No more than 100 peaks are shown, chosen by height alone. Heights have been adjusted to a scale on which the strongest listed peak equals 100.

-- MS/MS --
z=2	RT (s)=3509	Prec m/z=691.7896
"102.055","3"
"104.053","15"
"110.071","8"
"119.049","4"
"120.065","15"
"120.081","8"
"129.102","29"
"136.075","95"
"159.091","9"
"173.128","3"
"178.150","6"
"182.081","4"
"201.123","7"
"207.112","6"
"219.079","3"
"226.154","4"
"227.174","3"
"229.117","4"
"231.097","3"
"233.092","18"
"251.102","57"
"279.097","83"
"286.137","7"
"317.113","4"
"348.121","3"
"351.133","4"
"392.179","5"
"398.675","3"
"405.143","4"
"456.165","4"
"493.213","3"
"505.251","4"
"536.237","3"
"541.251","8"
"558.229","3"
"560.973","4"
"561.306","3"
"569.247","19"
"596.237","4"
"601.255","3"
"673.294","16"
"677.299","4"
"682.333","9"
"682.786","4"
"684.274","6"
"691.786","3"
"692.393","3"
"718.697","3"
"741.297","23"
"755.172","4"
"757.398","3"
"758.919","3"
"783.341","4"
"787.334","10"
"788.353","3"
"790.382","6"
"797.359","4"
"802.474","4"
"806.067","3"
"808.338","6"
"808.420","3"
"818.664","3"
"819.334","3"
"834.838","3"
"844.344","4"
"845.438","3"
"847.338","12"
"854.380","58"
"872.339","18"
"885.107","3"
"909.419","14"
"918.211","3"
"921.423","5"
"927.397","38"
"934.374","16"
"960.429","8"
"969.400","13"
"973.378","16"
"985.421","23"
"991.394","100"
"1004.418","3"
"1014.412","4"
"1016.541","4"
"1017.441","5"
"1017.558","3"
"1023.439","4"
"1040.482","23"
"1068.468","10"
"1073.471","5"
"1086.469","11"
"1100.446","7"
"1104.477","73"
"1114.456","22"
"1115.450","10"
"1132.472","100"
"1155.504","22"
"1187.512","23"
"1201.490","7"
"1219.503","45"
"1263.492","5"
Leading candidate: YDLGM[Oxidation]NHLGDMT
Reliability: very strong, 99%
Also possible: none found
Modified residues: oxidation on M5
Calculated monoisotopic mass: 1381.5642 Da
Precursor error: +0.3 ppm
Intensity explained: 67%
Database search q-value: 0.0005
Precursor neutral mass: 1381.565 Da
Identified fragments:
y1	120.07
y2	251.10
y5	536.24
y6	673.29
y7	787.33
y8	934.37
y9	991.39
y10	1104.48
y11	1219.50
b2	279.10
b3	392.18
b5	596.24
b7	847.34
b8	960.43
b9	1017.44
b10	1132.47
y1-H2O	102.06
y2-H2O	233.09
y3-H2O	348.12
y4-H2O	405.14
y9-CH4SO	927.40
y9-H2O	973.38
y10-CH4SO	1040.48
y10-H2O	1086.47
y11-CH4SO	1155.50
y11-H2O	1201.49
y11-H2O(2+)	601.26
b7-CH4SO	783.34
b10-CH4SO	1068.47
b10-H2O	1114.46
b10-NH3(2+)	558.23
prec-H2O(2+)	682.79
prec(2+)	691.79
DL-CO internal	201.12
DL internal	229.12
DLG internal	286.14
GM[Oxidation]NH internal	456.17
imm(M)	104.05
imm(H)	110.07
imm(Y)	136.08
b10-H2O M+1	1115.45

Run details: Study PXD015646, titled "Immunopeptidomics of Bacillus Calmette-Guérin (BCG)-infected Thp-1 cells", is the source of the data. Sample details: organism: Homo sapiens infected with Mycobacterium bovis BCG; strain: THP-1; material: macrophage-like cells (PMA-differentiated); treatment: infection with BCG-GFP; extract: HLA class I-bound peptides (W6/32 immunoprecipitation); fraction: pooled even HPLC fractions. No protease was added before measurement. Spectra were acquired on Orbitrap Fusion Lumos.